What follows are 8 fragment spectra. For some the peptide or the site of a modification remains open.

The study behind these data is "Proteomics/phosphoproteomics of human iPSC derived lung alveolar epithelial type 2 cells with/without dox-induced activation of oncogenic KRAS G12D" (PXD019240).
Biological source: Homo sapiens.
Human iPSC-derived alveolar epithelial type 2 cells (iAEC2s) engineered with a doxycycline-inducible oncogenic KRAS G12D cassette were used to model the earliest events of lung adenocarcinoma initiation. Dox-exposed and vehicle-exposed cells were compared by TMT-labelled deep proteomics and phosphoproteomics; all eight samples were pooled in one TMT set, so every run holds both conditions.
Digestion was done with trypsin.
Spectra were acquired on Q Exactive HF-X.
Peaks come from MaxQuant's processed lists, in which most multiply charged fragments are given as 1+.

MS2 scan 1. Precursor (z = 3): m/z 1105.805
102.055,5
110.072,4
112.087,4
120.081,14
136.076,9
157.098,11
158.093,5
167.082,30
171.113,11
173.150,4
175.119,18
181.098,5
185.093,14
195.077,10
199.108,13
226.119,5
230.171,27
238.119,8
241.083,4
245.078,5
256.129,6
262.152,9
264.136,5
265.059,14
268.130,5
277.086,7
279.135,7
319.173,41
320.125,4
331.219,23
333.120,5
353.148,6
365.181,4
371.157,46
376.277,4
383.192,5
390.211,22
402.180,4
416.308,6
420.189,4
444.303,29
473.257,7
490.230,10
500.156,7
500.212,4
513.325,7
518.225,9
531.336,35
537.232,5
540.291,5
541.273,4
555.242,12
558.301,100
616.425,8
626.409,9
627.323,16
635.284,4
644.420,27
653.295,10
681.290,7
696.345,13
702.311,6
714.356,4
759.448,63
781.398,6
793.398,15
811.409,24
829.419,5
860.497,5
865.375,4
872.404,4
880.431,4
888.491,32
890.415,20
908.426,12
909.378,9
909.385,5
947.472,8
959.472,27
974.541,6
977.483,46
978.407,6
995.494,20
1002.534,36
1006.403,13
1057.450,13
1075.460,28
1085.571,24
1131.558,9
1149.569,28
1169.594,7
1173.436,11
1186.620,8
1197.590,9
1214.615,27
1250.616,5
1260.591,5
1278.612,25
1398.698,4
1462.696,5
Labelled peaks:
| m/z | ion |
|---|---|
| 102.055 | imm(E) |
| 112.087 | imm(R-17) |
| 120.081 | imm(F) |
| 136.076 | imm(Y) |
| 157.098 | int PS-28 |
| 158.093 | y1-17 |
| 167.082 | int PS-18 |
| 171.113 | int PT-28 |
| 175.119 | y1 |
| 181.098 | int PT-18 |
| 185.093 | int PS |
| 199.108 | int PT |
| 230.171 | intact tag |
| 238.119 | int PTG-18 |
| 245.078 | int DE |
| 256.129 | int PTG |
| 262.152 | y2 |
| 265.059 | int PS(+79.97) |
| 277.086 | int M(+15.99)E |
| 319.173 | y3 |
| 320.125 | int GDF |
| 331.219 | b1 |
| 371.157 | int PTGD |
| 383.192 | int PSPT |
| 390.211 | y4 |
| 416.308 | a2 |
| 444.303 | b2 |
| 513.325 | b3-18 |
| 518.225 | int PTGDF |
| 531.336 | b3 |
| 540.291 | y6-18 |
| 541.273 | y6-17 |
| 555.242 | int PSPTGD |
| 558.301 | y6 |
| 616.425 | a4 |
| 626.409 | b4-18 |
| 627.323 | y7-98 |
| 644.420 | b4 |
| 681.290 | int PTGDFY |
| 714.356 | y8-98 |
| 759.448 | b5 |
| 811.409 | y9-98 |
| 860.497 | a6 |
| 888.491 | b6 |
| 909.385 | y9 |
| 974.541 | a7 |
| 978.407 | y10-98 |
| 1002.534 | b7 |
| 1075.460 | y11-98 |
| 1085.571 | b8-64 |
| 1131.558 | b8-18 |
| 1149.569 | b8 |
| 1173.436 | y11 |
| 1214.615 | b9-64 |
| 1250.616 | a9 |
| 1260.591 | b9-18 |
| 1278.612 | b9 |
| 1398.698 | b11-64 |
| 1462.696 | b11 |
Ranking:
1. (+229.16)-TISIDENM(+15.99)EPSPTGDFYPS(+79.97)PSS(+79.97)PAAGSR | strong, 95%

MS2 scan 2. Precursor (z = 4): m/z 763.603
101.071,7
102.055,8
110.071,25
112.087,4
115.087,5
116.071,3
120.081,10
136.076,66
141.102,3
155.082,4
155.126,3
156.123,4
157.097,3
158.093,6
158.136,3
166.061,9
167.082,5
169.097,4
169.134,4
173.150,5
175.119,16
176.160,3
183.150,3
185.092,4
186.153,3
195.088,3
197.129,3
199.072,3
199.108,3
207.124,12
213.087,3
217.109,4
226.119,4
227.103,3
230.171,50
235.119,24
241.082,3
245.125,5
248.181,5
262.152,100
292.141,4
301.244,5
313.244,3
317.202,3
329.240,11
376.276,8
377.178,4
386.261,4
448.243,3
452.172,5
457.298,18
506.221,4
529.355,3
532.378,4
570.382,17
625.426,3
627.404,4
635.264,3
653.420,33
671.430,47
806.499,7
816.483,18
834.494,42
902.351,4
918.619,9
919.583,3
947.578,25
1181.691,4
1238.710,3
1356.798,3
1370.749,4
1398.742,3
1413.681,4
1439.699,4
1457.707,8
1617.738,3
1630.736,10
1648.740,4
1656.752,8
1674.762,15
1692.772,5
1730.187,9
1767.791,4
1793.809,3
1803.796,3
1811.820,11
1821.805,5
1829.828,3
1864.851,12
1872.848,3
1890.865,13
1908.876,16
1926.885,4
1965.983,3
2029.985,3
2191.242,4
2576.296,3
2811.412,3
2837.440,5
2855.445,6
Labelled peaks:
| m/z | ion |
|---|---|
| 101.071 | imm(Q) |
| 102.055 | imm(E) |
| 110.071 | imm(H) |
| 112.087 | imm(R-17) |
| 136.076 | imm(Y) |
| 158.093 | y1-17 |
| 175.119 | y1 |
| 195.088 | int HG |
| 207.124 | int PH-28 |
| 230.171 | intact tag |
| 235.119 | int PH |
| 245.125 | y2-17 |
| 262.152 | y2 |
| 292.141 | int PHG |
| 301.244 | a1 |
| 329.240 | b1 |
| 377.178 | y3 |
| 452.172 | int PHGC(+57.02) |
| 457.298 | b2 |
| 506.221 | y4 |
| 570.382 | b3 |
| 635.264 | y5 |
| 653.420 | b4-18 |
| 671.430 | b4 |
| 806.499 | a5 |
| 816.483 | b5-18 |
| 834.494 | b5 |
| 919.583 | a6 |
| 947.578 | b6 |
| 1181.691 | b8 |
| 1238.710 | b9 |
| 1370.749 | a10 |
| 1398.742 | b10 |
Ranking:
1. (+229.16)-VQLTYLPHGC(+57.02)PK(+229.16)TS(+79.97)S(+79.97)EEEDSR | weak, 50%
2. (+229.16)-VQLTYLPHGC(+57.02)PK(+229.16)T(+79.97)SS(+79.97)EEEDSR | very weak, 25%
3. (+229.16)-VQLTYLPHGC(+57.02)PK(+229.16)T(+79.97)S(+79.97)SEEEDSR | very weak, 25%

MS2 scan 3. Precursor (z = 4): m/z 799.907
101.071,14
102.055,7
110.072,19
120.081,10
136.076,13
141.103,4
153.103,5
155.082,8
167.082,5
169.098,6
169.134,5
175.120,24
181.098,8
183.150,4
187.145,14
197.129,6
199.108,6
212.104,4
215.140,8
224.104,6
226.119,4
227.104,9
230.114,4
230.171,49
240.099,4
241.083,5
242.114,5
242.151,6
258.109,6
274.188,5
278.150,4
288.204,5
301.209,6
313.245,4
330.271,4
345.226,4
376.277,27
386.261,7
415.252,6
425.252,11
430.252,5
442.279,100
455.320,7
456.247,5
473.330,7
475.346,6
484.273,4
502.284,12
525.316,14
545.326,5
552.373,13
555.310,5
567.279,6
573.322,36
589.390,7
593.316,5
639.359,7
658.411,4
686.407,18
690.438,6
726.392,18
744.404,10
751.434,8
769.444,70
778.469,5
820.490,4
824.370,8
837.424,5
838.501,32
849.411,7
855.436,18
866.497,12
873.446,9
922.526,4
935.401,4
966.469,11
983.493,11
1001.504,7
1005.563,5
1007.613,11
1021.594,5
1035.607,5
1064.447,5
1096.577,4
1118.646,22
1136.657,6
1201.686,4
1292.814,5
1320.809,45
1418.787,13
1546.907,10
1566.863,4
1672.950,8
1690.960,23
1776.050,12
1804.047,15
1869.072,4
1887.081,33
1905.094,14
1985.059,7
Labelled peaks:
| m/z | ion |
|---|---|
| 101.071 | imm(Q) |
| 102.055 | imm(E) |
| 155.082 | int PG |
| 175.120 | y1 |
| 187.145 | int LT-28 |
| 197.129 | int LT-18 |
| 199.108 | int PE-28 |
| 215.140 | int LT |
| 227.104 | int PE |
| 230.114 | int QE-28 |
| 230.171 | intact tag |
| 240.099 | int QE-18 |
| 242.151 | int LQ |
| 258.109 | int QE |
| 288.204 | y2 |
| 301.209 | b1 |
| 345.226 | y3 |
| 415.252 | b2 |
| 425.252 | y4-17 |
| 442.279 | y4 |
| 455.320 | int PK(+229.16) |
| 484.273 | b3-18 |
| 502.284 | b3 |
| 525.316 | y5-98 |
| 545.326 | a4 |
| 552.373 | int PPK(+229.16) |
| 555.310 | b4-18 |
| 573.322 | b4 |
| 639.359 | y6-98 |
| 658.411 | a5 |
| 686.407 | b5 |
| 726.392 | y7-98 |
| 769.444 | b6-98 |
| 778.469 | int PPK(+229.16)PE |
| 824.370 | y7 |
| 849.411 | b6-18 |
| 855.436 | y8-98 |
| 866.497 | b7-98 |
| 935.401 | y8-18 |
| 983.493 | y9-98 |
| 1064.447 | y9-17 |
| 1096.577 | y10-98 |
| 1320.809 | b9-98 |
| 1418.787 | b9 |
| 1546.907 | b11-98 |
| 1690.960 | b13-98 |
| 1804.047 | b14-98 |
| 1905.094 | b15-98 |
| 1985.059 | b15-18 |
Ranking:
1. (+229.16)-ANSALT(+79.97)PPK(+229.16)PESGLTLQESNT(+79.97)PGLR | very strong, 99%

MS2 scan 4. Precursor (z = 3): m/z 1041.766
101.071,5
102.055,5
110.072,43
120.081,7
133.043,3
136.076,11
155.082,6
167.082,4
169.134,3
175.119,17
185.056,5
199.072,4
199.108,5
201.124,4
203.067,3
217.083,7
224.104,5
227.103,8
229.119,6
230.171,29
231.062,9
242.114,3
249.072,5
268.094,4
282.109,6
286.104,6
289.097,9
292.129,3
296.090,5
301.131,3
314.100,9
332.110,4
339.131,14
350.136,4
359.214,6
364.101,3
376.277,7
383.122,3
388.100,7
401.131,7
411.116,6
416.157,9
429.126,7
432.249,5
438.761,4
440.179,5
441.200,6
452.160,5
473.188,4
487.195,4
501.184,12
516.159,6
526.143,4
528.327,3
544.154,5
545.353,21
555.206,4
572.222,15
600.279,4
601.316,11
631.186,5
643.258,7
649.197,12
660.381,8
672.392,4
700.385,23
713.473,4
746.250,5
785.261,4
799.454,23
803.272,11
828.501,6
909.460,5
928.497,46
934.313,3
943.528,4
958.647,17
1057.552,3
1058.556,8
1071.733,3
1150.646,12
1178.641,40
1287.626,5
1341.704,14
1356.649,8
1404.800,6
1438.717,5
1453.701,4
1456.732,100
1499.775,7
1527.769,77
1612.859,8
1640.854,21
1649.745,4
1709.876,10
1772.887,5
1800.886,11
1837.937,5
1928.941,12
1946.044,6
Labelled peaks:
| m/z | ion |
|---|---|
| 101.071 | imm(Q) |
| 102.055 | imm(E) |
| 110.072 | imm(H) |
| 133.043 | imm(C(cam)) |
| 136.076 | imm(Y) |
| 155.082 | int GP |
| 199.072 | int DT-18 |
| 201.124 | int VE-28 |
| 217.083 | int DT |
| 229.119 | int VE |
| 230.171 | intact tag |
| 231.062 | y2-18 |
| 249.072 | y2 |
| 289.097 | int C(+57.02)Q |
| 292.129 | int QY |
| 301.131 | int HY |
| 314.100 | int DTD-18 |
| 332.110 | int DTD |
| 350.136 | int YDA |
| 359.214 | b1 |
| 364.101 | y3 |
| 416.157 | int HYD |
| 452.160 | int C(+57.02)QY |
| 487.195 | int HYDA |
| 601.316 | b3 |
| 649.197 | y6-98 |
| 672.392 | a4 |
| 700.385 | b4 |
| 746.250 | y7-98 |
| 799.454 | b5 |
| 803.272 | y8-98 |
| 928.497 | b6 |
| 934.313 | y9-98 |
| 1150.646 | a8 |
| 1178.641 | b8 |
| 1341.704 | b9 |
| 1438.717 | b10-18 |
| 1456.732 | b10 |
| 1499.775 | a11 |
| 1527.769 | b11 |
| 1612.859 | a12 |
| 1640.854 | b12 |
| 1772.887 | a13 |
| 1800.886 | b13 |
| 1928.941 | b14 |
Ranking:
1. (+229.16)-ENQVVELHYDAIC(+57.02)QYMGPS(+79.97)DTDDD | moderate, 70%
2. (+229.16)-ENQVVELHYDAIC(+57.02)QYMGPSDT(+79.97)DDD | very weak, 30%

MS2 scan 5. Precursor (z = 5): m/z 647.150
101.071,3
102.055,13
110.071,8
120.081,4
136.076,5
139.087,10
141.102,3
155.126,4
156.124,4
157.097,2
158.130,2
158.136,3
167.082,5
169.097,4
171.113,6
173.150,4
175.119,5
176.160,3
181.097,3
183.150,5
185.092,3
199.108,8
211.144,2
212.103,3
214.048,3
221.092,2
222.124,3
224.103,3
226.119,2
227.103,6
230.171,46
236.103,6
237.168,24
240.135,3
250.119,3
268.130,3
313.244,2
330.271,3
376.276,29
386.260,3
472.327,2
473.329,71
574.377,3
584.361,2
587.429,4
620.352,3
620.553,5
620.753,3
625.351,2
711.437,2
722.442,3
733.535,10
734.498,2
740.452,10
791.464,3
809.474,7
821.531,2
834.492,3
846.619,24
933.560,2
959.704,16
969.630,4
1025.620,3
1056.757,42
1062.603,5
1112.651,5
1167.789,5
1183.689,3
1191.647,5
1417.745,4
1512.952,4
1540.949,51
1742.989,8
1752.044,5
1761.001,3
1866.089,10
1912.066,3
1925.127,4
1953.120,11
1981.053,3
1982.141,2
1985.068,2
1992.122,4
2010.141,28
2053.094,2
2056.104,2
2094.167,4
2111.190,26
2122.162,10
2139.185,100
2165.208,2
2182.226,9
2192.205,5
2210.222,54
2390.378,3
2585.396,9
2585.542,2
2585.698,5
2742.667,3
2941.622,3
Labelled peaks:
| m/z | ion |
|---|---|
| 102.055 | imm(E) |
| 120.081 | imm(F) |
| 141.102 | int AP-28 |
| 157.097 | int PS-28 |
| 167.082 | int PS-18 |
| 169.097 | int AP |
| 171.113 | int PT-28 |
| 181.097 | int PT-18 |
| 185.092 | int PS |
| 199.108 | int PT |
| 212.103 | int PN |
| 230.171 | intact tag |
| 237.168 | y2(2+) |
| 376.276 | y1 |
| 473.329 | y2 |
| 574.377 | y3 |
| 587.429 | b1 |
| 734.498 | b2 |
| 740.452 | y5-98 |
| 821.531 | b3 |
| 1025.620 | b5 |
| 1112.651 | b6 |
| 1183.689 | b7 |
| 1512.952 | a8 |
| 1540.949 | b8 |
| 1752.044 | b10 |
| 1866.089 | b11 |
| 1925.127 | a12 |
| 1953.120 | b12 |
| 1982.141 | a13 |
| 1992.122 | b13-18 |
| 2010.141 | b13 |
| 2111.190 | a14 |
| 2122.162 | b14-17 |
| 2139.185 | b14 |
| 2182.226 | a15 |
| 2192.205 | b15-18 |
| 2210.222 | b15 |
Ranking:
1. (+229.16)-K(+229.16)FSGFSAK(+229.16)PNNSGEAPSS(+79.97)PTPK(+229.16) | strong, 85%
2. (+229.16)-K(+229.16)FSGFSAK(+229.16)PNNSGEAPS(+79.97)SPTPK(+229.16) | very weak, 5%

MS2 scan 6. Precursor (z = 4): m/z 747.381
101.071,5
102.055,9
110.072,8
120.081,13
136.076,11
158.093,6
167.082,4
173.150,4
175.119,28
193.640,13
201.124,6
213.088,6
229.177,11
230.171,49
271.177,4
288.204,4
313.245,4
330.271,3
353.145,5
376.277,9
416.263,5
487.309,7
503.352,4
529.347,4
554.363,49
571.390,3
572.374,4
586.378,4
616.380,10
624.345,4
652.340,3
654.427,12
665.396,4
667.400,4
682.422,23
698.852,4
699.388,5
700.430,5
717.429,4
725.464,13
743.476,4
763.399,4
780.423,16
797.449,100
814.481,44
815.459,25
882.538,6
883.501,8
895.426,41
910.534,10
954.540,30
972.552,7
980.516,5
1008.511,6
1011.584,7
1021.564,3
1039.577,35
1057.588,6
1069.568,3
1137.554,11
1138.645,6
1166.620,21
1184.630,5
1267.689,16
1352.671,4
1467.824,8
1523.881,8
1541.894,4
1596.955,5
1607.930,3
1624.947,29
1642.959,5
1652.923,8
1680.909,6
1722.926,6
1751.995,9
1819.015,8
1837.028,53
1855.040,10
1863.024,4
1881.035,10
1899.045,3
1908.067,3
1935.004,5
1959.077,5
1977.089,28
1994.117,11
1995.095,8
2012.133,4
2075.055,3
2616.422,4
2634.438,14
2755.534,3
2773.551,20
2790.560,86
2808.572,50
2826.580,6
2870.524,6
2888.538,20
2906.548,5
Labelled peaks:
| m/z | ion |
|---|---|
| 101.071 | imm(Q) |
| 102.055 | imm(E) |
| 158.093 | y1-17 |
| 175.119 | y1 |
| 193.640 | b1(2+) |
| 201.124 | int SL |
| 213.088 | int PD |
| 230.171 | intact tag |
| 271.177 | y2-17 |
| 288.204 | y2 |
| 416.263 | y3 |
| 487.309 | int EK(+229.16) |
| 529.347 | y4 |
| 554.363 | b3-98 |
| 586.378 | int VEK(+229.16) |
| 616.380 | y5 |
| 624.345 | a3 |
| 652.340 | b3 |
| 682.422 | b4-98 |
| 699.388 | int EK(+229.16)PD |
| 717.429 | y6 |
| 797.449 | b5-98 |
| 814.481 | y7 |
| 883.501 | y8-98 |
| 895.426 | b5 |
| 910.534 | b6-98 |
| 954.540 | y9-98 |
| 980.516 | a6 |
| 1008.511 | b6 |
| 1039.577 | b7-98 |
| 1069.568 | y10-98 |
| 1137.554 | b7 |
| 1138.645 | b8-98 |
| 1166.620 | y11-98 |
| 1267.689 | b9-98 |
| 1523.881 | y12-98 |
| 1624.947 | b10-98 |
| 1652.923 | y13-98 |
| 1722.926 | b10 |
| 1751.995 | y14-98 |
| 1837.028 | b12-98 |
| 1881.035 | y15-98 |
| 1908.067 | b13-98 |
| 1935.004 | b12 |
| 1994.117 | y16-98 |
| 2075.055 | b14-98 |
Ranking:
1. (+229.16)-RVS(+79.97)QDLEVEK(+229.16)PDAS(+79.97)PTSLQLR | very strong, 99%

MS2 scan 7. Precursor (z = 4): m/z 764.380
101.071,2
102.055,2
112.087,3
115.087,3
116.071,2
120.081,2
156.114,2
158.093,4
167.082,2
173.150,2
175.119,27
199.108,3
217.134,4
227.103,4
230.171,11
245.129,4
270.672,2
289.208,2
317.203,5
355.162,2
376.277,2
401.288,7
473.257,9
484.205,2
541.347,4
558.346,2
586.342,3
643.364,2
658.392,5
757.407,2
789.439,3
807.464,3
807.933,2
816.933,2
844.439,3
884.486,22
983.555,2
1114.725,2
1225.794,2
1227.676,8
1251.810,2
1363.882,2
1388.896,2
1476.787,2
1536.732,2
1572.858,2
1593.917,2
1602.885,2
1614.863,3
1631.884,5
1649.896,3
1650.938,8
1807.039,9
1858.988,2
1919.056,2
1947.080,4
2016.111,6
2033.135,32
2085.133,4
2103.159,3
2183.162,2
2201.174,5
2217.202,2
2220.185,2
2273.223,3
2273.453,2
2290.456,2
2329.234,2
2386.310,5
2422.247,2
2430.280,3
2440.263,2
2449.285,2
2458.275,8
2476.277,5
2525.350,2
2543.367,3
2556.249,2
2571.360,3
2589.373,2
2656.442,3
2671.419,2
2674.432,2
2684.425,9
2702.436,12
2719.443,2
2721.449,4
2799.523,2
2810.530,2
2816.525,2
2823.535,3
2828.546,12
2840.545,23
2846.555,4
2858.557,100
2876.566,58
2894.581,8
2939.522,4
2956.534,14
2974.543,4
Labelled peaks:
| m/z | ion |
|---|---|
| 101.071 | imm(Q) |
| 102.055 | imm(E) |
| 112.087 | imm(R-17) |
| 120.081 | imm(F) |
| 158.093 | y1-17 |
| 175.119 | y1 |
| 230.171 | intact tag |
| 289.208 | a1 |
| 317.203 | b1 |
| 355.162 | int PEQ |
| 401.288 | y3 |
| 473.257 | b3-98 |
| 484.205 | b2 |
| 586.342 | b4-98 |
| 643.364 | b5-98 |
| 658.392 | y5 |
| 757.407 | b6-98 |
| 884.486 | y7 |
| 983.555 | y8 |
| 1227.676 | y10 |
| 1593.917 | y13 |
| 1650.938 | y14 |
| 1807.039 | y15 |
| 1919.056 | y16-17 |
| 2016.111 | y17-17 |
| 2033.135 | y17 |
| 2273.223 | y20-98 |
| 2386.310 | y21-98 |
| 2556.249 | b21-98 |
Ranking:
1. (+229.16)-SS(+79.97)SLGNS(+79.97)PERGPLRPFVPEQELLR | moderate, 80%
2. (+229.16)-SSS(+79.97)LGNS(+79.97)PERGPLRPFVPEQELLR | very weak, 15%

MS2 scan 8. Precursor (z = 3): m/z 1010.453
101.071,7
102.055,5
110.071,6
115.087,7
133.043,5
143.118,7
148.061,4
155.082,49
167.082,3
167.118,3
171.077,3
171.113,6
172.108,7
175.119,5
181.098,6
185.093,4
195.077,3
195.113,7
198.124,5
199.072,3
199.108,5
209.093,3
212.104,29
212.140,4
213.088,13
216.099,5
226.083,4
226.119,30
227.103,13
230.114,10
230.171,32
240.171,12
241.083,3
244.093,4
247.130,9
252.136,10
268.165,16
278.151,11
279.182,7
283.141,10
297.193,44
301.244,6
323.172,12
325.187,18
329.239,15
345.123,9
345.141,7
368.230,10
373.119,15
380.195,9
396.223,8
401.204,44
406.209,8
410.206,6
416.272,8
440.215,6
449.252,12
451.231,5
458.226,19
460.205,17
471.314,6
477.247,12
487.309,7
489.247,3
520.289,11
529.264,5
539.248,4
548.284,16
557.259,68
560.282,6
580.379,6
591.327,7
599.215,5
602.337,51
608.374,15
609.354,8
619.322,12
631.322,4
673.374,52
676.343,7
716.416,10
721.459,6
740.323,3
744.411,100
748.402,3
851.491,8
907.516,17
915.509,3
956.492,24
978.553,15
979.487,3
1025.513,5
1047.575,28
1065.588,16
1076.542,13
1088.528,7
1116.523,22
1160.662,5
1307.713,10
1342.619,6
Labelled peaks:
| m/z | ion |
|---|---|
| 101.071 | imm(Q) |
| 102.055 | imm(E) |
| 133.043 | imm(C(cam)) |
| 212.104 | int GPG |
| 226.119 | int PGA |
| 230.171 | intact tag |
| 247.130 | y2 |
| 252.136 | int PPG |
| 268.165 | int PGI |
| 283.141 | int GPGA |
| 301.244 | a1 |
| 325.187 | int GPGI |
| 329.239 | b1 |
| 345.141 | int SADA |
| 373.119 | int PDC(+57.02) |
| 380.195 | int PGPGA |
| 401.204 | y4 |
| 406.209 | int PPGPG |
| 416.272 | b2 |
| 440.215 | y5-18 |
| 451.231 | int PGPGAA |
| 458.226 | y5 |
| 477.247 | int PPGPGA |
| 487.309 | b3 |
| 529.264 | y6 |
| 599.215 | int PDC(+57.02)PE |
| 602.337 | b4 |
| 673.374 | b5 |
| 716.416 | a6 |
| 744.411 | b6 |
| 956.492 | b8 |
| 979.487 | y12 |
| 1076.542 | y13 |
| 1088.528 | a9 |
| 1116.523 | b9 |
| 1342.619 | b11 |
Ranking:
1. (+229.16)-VSADAAPDC(+57.02)PETSNQT(+79.97)PPGPGAAAGPGID | moderate, 75%
2. (+229.16)-VSADAAPDC(+57.02)PETS(+79.97)NQTPPGPGAAAGPGID | very weak, 15%
3. (+229.16)-VSADAAPDC(+57.02)PET(+79.97)SNQTPPGPGAAAGPGID | very weak, 10%